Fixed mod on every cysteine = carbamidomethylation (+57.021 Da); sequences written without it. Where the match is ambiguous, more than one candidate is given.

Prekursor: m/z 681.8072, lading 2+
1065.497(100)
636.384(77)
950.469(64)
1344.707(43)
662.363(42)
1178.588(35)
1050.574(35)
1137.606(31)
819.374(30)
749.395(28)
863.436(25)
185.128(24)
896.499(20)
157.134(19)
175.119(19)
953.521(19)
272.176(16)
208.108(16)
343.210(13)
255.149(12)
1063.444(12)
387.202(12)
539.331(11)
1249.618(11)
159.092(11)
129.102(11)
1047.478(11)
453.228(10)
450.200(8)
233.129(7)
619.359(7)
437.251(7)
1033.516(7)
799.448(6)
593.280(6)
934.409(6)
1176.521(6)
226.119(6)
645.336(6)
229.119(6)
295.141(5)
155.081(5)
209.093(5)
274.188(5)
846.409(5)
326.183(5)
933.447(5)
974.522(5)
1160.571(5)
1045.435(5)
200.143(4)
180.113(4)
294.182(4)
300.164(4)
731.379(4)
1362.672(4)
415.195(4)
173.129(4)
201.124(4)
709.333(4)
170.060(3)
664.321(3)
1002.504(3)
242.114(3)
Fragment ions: {"y7": 819.374, "a2": 272.176, "y9": 1063.444, "immonium W": 159.092, "y1-H2O": 129.102, "y5": 593.280, "y8": 934.409, "y10": 1176.521, "y9-H2O": 1045.435}
Peptide candidates:
1) WLEDPESEETK	90%
Precursor error: +0.8 ppm
Measured neutral mass: 1361.600 Da
Order not shown by the fragments: P5-E6, S7-K11

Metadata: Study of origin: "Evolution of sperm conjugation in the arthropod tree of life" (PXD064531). Experimental condition: organism: Cuerna striata; material: spermatostyles (pooled from several males); extract: SDS-PAGE gel slice, in-gel tryptic digest; fraction: gel slice 2. Proteolytic enzyme: trypsin. Instrument used: Orbitrap Fusion Lumos.